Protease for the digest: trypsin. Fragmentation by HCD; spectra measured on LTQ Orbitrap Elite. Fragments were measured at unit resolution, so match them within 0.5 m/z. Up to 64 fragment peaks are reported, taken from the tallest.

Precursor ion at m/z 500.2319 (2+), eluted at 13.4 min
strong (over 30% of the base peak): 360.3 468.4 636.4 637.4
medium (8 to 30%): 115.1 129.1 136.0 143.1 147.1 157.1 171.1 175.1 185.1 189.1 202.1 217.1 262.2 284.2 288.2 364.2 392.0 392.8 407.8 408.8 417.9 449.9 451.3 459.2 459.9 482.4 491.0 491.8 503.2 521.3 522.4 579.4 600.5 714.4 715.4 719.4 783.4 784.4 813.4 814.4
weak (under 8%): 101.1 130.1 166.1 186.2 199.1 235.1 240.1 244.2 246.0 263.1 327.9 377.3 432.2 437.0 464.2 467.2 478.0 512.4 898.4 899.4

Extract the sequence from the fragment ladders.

The uncharged mass of the precursor at m/z 500.2319 (2+) is 998.449 Da.

Reading the y ions from the C-terminus, with water plus a proton (19.018) as the start:
y1 175.1: +156.1 = R
y2 288.2: +113.1 = L/I
y3 451.3: +163.1 = Y
y4 522.4: +71.1 = A
y5 579.4: +57.0 = G
y6 636.4: +57.0 = G
y7 783.4: +147.0 = perhaps F, or M(+15.99)
y8 898.4: +115.0 = D
From the final y ion to the full peptide (MH+): 101.1 = T

Reading the b ions from the N-terminus, with a proton (1.007) as the start:
b2 217.1: +216.1 = a mass that would fit C + L/I, or D + T, or E + S
b3 364.2: +147.1 = perhaps F, or M(+15.99)

So far the sequence reads TD<147.1>GGAYLR, with masses in place of the unread parts. Each L may be isoleucine.

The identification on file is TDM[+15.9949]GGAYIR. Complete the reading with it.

147.1 = M[+15.9949] (calculated 147.035)
The whole peptide comes to 998.449 Da, against 998.449 measured.

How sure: near certain, 99%
Matched peaks:
immonium Y	136.0
y1-H2O	157.1
y1	175.1
a2	189.1
b2-H2O	199.1
b2	217.1
y2	288.2
b3	364.2
y8²⁺	449.9
y3	451.3
y4	522.4
y5	579.4
y6	636.4
y6 M+1	637.4
y7	783.4
y7 M+1	784.4
y8	898.4